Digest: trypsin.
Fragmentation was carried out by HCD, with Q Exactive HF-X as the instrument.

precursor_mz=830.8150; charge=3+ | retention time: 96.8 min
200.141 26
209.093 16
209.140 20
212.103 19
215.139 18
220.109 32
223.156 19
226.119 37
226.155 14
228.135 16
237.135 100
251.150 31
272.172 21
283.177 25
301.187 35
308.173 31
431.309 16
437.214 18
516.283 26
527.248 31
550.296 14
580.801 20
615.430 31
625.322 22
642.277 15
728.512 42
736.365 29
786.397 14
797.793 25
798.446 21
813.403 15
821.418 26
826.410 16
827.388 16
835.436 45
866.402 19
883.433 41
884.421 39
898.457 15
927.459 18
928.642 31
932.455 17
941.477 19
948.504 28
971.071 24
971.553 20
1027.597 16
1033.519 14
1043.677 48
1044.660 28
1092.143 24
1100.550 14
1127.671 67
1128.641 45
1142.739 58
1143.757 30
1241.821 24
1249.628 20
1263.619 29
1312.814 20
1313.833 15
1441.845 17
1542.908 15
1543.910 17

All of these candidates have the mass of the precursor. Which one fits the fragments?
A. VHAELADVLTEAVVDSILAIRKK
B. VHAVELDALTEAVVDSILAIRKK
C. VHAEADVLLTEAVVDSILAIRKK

Pick A, VHAELADVLTEAVVDSILAIRKK. Matched b and y ions stand at 22 for A, 17 for B and 19 for C.

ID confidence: 99%
Assigned peaks: 209.140 = a2 | 215.139 = int. LT | 237.135 = b2 | 308.173 = b3 | 431.309 = y3 | 437.214 = b4 | 516.283 = b10-H2O(2+) | 550.296 = b5 | 580.801 = b11-H2O(2+) | 615.430 = y5 | 625.322 = b12(2+) | 728.512 = y6 | 736.365 = b7 | 797.793 = y22(3+) | 835.436 = b8 | 928.642 = y8 | 948.504 = b9 | 971.071 = y18(2+) | 1027.597 = y19(2+) | 1043.677 = y9 | 1092.143 = y20(2+) | 1127.671 = y21(2+) | 1142.739 = y10 | 1249.628 = b12 | 1312.814 = y12 | 1441.845 = y13 | 1542.908 = y14 | 1543.910 = y14 13C